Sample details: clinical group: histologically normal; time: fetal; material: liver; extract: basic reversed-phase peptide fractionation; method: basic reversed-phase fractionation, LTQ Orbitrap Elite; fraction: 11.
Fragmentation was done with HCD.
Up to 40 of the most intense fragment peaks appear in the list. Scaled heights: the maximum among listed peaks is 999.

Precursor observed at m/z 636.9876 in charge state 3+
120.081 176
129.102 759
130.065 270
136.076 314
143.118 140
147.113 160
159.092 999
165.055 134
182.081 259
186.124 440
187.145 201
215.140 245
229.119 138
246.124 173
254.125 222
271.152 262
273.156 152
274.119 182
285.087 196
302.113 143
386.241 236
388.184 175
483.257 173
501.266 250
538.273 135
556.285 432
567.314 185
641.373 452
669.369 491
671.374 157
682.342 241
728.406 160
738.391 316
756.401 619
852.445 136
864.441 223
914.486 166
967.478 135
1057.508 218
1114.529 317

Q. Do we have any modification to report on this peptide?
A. No reportable modification.

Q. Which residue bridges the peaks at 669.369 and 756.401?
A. The spacing comes out at 87.032. That corresponds to serine (S), residue mass 87.032.

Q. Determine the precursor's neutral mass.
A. From (m/z − 1.00728) × 3 we get 1907.941 Da.

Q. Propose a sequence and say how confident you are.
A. NRPTSISWDGLDSGKLY [confident, 99%]

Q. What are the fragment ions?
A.
- 136.076: imm Y
- 159.092: imm W
- 182.081: y1
- 186.124: int GK
- 229.119: int LD
- 246.124: int SW-CO
- 254.125: b2-NH3
- 271.152: b2
- 273.156: int SGK
- 274.119: int SW
- 302.113: int WD
- 386.241: int SGKL
- 388.184: int DSGK
- 538.273: b5-H2O
- 556.285: b5
- 567.314: y5
- 641.373: a6
- 669.369: b6
- 682.342: y6
- 728.406: a7
- 738.391: b7-H2O
- 756.401: b7
- 852.445: y8
- 864.441: b16^2
- 967.478: y9
- 1057.508: b9
- 1114.529: b10

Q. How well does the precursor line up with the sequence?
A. theoretical_mz=636.9865; error=+1.7 ppm.

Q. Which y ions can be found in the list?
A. y1, y5, y6, y8 and y9.

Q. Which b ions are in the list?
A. b2, b5, b6, b7, b9, b10 and b16.

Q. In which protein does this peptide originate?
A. Phosphatidylethanolamine-binding protein 1 (PEBP1, P30086), residues 48 to 64.